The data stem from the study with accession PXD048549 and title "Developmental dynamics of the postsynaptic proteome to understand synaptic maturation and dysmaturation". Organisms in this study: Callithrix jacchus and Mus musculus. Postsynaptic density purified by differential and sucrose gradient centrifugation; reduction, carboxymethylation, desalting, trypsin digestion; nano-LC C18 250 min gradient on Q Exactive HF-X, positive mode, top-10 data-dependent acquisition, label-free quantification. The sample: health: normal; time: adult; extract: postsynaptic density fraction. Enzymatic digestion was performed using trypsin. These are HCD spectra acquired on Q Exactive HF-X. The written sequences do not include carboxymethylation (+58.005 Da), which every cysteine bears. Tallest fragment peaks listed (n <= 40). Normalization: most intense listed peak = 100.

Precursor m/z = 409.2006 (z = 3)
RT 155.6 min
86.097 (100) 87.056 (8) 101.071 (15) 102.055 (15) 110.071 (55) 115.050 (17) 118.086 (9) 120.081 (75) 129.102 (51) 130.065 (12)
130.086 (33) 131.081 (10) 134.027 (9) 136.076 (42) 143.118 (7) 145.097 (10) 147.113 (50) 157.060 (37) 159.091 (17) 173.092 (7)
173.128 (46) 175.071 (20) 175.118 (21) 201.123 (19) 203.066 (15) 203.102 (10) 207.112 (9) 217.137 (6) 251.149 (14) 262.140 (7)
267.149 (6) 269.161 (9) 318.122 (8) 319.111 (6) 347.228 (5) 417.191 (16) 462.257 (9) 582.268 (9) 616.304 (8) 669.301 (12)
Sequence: CRVPSYDSLK
Match probability: 0.99
Modified residues: only the fixed ones; Calculated monoisotopic mass: 1224.5809 Da; Precursor error: -0.7 ppm; Intensity explained: 39%; Bonds covered: 5 of 9; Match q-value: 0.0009; Species: Callithrix jacchus; Measured neutral mass: 1224.580 Da; Order not shown by the fragments: C1-R2, P4-Y6, S8-L9
Annotation: 147.113 -> y1 | 347.228 -> y3 | 462.257 -> y4 | 318.122 -> b2 | 417.191 -> b3 | 129.102 -> y1-H2O | 130.086 -> y1-NH3 | 134.027 -> a1 | 86.097 -> imm(L/I) | 136.076 -> imm(Y)